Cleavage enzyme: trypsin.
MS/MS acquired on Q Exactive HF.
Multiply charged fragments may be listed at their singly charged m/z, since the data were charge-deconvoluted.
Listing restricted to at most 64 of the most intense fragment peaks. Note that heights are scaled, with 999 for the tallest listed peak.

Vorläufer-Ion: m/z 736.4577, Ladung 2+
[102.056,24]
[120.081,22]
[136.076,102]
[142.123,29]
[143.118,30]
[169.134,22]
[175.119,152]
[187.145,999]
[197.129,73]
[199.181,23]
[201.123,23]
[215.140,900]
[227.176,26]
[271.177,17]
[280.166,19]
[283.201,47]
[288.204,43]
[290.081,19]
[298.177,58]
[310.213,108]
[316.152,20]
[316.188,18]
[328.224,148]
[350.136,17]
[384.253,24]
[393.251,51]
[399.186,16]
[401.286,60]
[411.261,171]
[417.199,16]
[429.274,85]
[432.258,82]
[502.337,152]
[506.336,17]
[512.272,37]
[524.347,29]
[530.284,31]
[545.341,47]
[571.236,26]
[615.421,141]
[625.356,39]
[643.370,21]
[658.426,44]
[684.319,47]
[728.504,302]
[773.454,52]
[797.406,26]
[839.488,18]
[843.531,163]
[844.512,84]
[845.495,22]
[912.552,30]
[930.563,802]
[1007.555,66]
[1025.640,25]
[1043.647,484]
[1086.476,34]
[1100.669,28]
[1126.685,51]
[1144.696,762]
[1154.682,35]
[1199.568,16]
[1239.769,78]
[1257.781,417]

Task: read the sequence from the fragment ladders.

The precursor at m/z 736.4577 with charge 2+ has a neutral mass of 1470.901 Da.

y ladder (C-terminus first), start = water + proton (19.018):
y1 175.119: +156.101 = R
y2 288.204: +113.085 = L/I
y3 401.286: +113.082 = L/I
y4 502.337: +101.051 = T
y5 615.421: +113.084 = L/I
y6 728.504: +113.083 = L/I
y7 843.531: +115.027 = D
y8 930.563: +87.032 = S
y9 1043.647: +113.084 = L/I
y10 1144.696: +101.049 = T
y11 1257.781: +113.085 = L/I
Step from the final y ion to the whole peptide (MH+): 214.13 = a gap (could be L/I + T, in either order)

Start at 1.007 (a proton) and follow the b series from the N-terminus:
b2 215.140: +214.133 = a gap (could be L/I + T, in either order)
b3 328.224: +113.084 = L/I
b4 429.274: +101.050 = T

Sequence with mass gaps: [214.133]LTLSDLLTLLR. L = Leu or Ile.

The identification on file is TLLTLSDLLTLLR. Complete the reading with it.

214.133 = TL (calculated 214.132)
Peptide mass: 1470.902 Da (calculated).

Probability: 0.99
Assignments: 187.145 = a2 | 215.140 = b2 | 930.563 = y8 | 1144.696 = y10 | 1043.647 = y9 | 1257.781 = y11 | 728.504 = y6 | 411.261 = b4-H2O | 843.531 = y7 | 175.119 = y1 | 502.337 = y4 | 328.224 = b3 | 615.421 = y5 | 310.213 = b3-H2O | 429.274 = b4 | 1239.769 = y11-H2O | 197.129 = b2-H2O | 401.286 = y3 | 1126.685 = y10-H2O | 288.204 = y2 | 912.552 = y8-H2O | 524.347 = b5-H2O | 227.176 = internal LL | 1025.640 = y9-H2O | 199.181 = internal LL-CO | 201.123 = internal LS | 316.152 = internal LSD | 839.488 = b8-H2O | 271.177 = y2-NH3 | 417.199 = internal TLSD